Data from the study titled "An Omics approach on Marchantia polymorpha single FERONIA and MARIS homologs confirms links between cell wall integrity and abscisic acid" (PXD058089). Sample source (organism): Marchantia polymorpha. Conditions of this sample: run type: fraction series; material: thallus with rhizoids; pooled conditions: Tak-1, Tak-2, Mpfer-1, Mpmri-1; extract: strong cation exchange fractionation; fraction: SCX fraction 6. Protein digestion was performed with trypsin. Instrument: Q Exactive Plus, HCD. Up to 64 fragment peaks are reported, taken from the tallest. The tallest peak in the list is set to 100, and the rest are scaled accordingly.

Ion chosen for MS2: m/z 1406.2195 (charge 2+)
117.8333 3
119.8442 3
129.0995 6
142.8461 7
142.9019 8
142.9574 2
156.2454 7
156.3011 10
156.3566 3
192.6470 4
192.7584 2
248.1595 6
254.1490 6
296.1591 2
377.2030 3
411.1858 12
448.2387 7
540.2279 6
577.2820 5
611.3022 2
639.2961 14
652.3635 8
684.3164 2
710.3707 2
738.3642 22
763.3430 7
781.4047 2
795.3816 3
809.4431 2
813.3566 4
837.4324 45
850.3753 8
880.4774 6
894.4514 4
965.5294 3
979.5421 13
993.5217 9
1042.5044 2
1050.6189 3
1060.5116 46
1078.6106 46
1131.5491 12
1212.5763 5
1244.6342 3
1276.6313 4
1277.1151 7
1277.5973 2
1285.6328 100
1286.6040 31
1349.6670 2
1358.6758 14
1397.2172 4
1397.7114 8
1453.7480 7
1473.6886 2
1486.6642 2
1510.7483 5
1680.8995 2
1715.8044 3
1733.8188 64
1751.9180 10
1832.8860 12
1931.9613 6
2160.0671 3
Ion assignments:
248.1595 y2+
377.2030 y3+
448.2387 y4+
577.2820 y5+
763.3430 y7+
850.3753 y8+
1060.5116 y10+
1131.5491 y11+
1244.6342 y12+
1358.6758 y13+
1473.6886 y14+
1733.8188 y16+
1832.8860 y17+
1931.9613 y18+
2160.0671 y20+
1285.6328 y24++
1349.6670 y25++
652.3635 b6+
781.4047 b7+
880.4774 b8+
979.5421 b9+
1078.6106 b10+
1453.7480 b13+
1751.9180 b16+
1042.5044 y10-H2O+
1715.8044 y16-H2O+
1277.1151 y24-NH3++
1050.6189 a10+
1397.2172 parent-H2O++
1397.7114 parent-NH3++
296.1591 internal PPT
411.1858 internal PPTD
540.2279 internal PPTDE
639.2961 internal PPTDEV
Candidates:
1. IKPPTDEVVVPYDNLAPLSGEEAETK: confident
Modified residues: none; Molecular formula: C125H199N29O44; Precursor error: +0.7 ppm; Intensity explained: 68%; Bond coverage: 18 of 25; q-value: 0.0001; From protein: UTP--glucose-1-phosphate uridylyltransferase (AXG93_267s1180, A0A176VMI2); Organism: Marchantia polymorpha; Stretches of unproven order: P3-D6, P11-Y12, P17-L18, G20-E21, T25-K26